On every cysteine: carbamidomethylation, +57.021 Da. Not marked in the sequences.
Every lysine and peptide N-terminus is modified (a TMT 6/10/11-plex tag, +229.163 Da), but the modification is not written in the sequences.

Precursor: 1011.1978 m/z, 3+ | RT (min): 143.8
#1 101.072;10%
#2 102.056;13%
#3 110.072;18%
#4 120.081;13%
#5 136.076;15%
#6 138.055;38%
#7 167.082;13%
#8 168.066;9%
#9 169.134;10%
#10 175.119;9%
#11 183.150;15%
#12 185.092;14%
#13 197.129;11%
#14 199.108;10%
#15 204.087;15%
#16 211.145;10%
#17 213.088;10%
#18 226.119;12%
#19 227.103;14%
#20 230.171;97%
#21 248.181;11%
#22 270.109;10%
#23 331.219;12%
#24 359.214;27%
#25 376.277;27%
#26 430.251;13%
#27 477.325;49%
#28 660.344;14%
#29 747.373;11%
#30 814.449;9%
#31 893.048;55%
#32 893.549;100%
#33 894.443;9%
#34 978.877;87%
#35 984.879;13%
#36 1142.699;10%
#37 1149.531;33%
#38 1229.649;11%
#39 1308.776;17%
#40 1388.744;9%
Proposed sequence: EATESFAS(ph)DPILYRPVAVALDTK (very likely, 90%)
Mods: phosphorylation on S8; Monoisotopic mass: 3030.5721 Da; Precursor mass error: -0.2 ppm; Intensity explained: 57%; Bonds covered: 9 of 22; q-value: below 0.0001; Source protein: Pyruvate kinase PKM (Pkm, P52480); Protein positions: 93-115; Taxon: Mus musculus; Measured neutral mass: 3030.572 Da; Residues whose order the peaks leave open: T3-E4, A7-D9, P10-R14, P15-D21
Fragment assignments:
102.056 immonium E
120.081 immonium F
136.076 immonium Y
230.171 cleaved tag
331.219 a1
359.214 b1
376.277 y1
430.251 b2
477.325 y2
660.344 b4
747.373 b5
893.048 y14^2
893.549 y14^2 iso1
894.443 b6
1142.699 y9
1149.531 b9-H3PO4

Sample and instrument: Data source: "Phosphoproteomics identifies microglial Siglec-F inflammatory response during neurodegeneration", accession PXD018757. The sample comes from Mus musculus. Recorded for this sample: method: TMT labelled, phosphopeptide enrichment, LC-MS/MS. Protein cleavage by trypsin. Fragmentation mode: HCD.